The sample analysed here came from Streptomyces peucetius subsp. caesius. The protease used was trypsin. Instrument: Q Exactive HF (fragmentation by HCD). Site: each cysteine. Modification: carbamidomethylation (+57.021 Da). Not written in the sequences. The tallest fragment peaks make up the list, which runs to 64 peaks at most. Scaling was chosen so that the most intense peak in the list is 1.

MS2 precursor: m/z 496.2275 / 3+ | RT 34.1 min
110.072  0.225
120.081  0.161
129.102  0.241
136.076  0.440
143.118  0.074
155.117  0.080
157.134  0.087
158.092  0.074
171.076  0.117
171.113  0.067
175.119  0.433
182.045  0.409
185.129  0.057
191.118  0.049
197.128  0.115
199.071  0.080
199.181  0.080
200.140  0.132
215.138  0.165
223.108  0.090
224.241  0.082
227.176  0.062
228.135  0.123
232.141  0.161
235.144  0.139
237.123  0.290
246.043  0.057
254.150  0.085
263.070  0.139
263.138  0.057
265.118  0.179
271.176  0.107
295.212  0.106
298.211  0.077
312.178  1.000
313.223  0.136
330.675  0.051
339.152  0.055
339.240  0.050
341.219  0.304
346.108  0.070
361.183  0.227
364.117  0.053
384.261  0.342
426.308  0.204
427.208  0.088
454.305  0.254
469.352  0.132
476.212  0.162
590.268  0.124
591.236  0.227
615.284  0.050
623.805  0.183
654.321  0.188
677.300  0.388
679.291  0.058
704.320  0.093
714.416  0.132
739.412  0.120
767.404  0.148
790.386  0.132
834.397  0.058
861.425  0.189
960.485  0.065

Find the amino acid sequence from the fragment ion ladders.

From precursor m/z 496.2275 and charge 3+, the neutral mass comes to 1485.661 Da.

From the C-terminus, the y series, with water plus one proton (19.018) as its origin:
y1 175.119: +156.101 = R
y2 312.178: +137.059 = H
y3 427.208: +115.030 = D
y4 590.268: +163.060 = Y
y5 677.300: +87.032 = S
y6 790.386: +113.086 = L/I
y7 861.425: +71.039 = A
y8 960.485: +99.060 = V
How far from the last y ion to MH+? 526.18 = a gap, left open

The b series goes from the N-terminus, and its starting value is a proton (1.007):
b2 263.070: +262.063 = a gap that may be D + M(+15.99), or M + M (this step gives no order)
b3 364.117: +101.047 = T

Between the cleavages of b 364.117 and y 960.485, by the precursor mass: 163.07 = Y

So far the sequence reads [262.063 Da]TYVALSYDHR, with masses in place of the unread parts. Read L as L or I.

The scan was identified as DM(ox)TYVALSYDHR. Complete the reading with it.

- DM(ox): calculated 262.062, observed 262.063
Whole peptide: calculated 1485.656 Da, measured 1485.661.

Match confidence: confident
Assignments: 110.072 (immonium H), 136.076 (immonium Y), 158.092 (y1-NH3), 175.119 (y1), 199.071 (b2-CH4SO), 263.070 (b2), 312.178 (y2), 339.152 (y5++), 346.108 (b3-H2O), 364.117 (b3), 427.208 (y3), 590.268 (y4), 677.300 (y5), 790.386 (y6), 861.425 (y7), 960.485 (y8)